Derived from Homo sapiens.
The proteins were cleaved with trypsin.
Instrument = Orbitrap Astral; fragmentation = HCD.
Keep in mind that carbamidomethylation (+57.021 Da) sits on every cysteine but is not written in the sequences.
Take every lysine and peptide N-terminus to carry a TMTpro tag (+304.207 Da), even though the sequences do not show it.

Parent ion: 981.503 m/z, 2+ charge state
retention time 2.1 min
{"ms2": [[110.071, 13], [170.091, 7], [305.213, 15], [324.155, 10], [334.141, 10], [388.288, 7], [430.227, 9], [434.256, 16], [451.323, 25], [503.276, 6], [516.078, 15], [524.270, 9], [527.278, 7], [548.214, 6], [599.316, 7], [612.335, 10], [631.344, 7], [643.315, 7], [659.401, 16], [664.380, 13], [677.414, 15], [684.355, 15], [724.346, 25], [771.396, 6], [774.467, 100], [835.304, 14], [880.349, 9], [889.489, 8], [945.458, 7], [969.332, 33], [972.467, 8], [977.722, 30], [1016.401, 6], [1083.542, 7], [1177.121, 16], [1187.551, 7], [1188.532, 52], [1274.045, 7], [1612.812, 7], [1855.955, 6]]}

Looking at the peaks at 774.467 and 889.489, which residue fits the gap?
The peaks are 115.022 apart, matching aspartate (D) with residue mass 115.027.

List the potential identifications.
- ESYSSSQDPPEK | almost certain

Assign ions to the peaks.
451.323	y1
677.414	y3
774.467	y4
889.489	y5
434.256	b1
684.355	b3
771.396	b4
945.458	b6
1188.532	b8
659.401	y3-H2O
503.276	b2-H2O
324.155	internal PPE
305.213	tag ion

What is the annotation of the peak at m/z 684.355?
m/z 684.355 is b3: the first 3 residues (ESY), charge 1+.

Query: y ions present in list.
y1, y3, y4 and y5.